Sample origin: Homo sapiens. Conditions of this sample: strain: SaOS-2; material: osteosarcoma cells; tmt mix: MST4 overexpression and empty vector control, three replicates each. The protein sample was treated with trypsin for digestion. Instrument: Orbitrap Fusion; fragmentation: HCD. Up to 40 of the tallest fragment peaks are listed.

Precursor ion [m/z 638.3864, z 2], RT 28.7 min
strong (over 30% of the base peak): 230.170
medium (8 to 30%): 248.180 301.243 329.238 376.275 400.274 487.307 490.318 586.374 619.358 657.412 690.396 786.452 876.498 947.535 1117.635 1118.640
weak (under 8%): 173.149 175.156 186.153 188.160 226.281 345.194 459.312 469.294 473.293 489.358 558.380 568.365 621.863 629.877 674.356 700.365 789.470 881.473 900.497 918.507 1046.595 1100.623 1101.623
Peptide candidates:
  (tmt)-VASVAENK(tmt) | 0.99
Matched intensity: 73% | Bond coverage: 7 of 7 | Source protein: Nuclear pore complex protein Nup93 (NUP93, Q8N1F7) | Protein positions: 612-619 | Organism: Homo sapiens | Measured neutral mass: 1274.758 Da
Peak assignments:
- tag ion, 230.170
- a1, 301.243
- b1, 329.238
- y1, 376.275
- b2, 400.274
- a3, 459.312
- b3-H2O, 469.294
- y2-NH3, 473.293
- b3, 487.307
- y2, 490.318
- a4, 558.380
- b4-H2O, 568.365
- b4, 586.374
- y3, 619.358
- parent-NH3++, 629.877
- b5, 657.412
- y4, 690.396
- b6, 786.452
- y5, 789.470
- y6, 876.498
- b7, 900.497
- y7, 947.535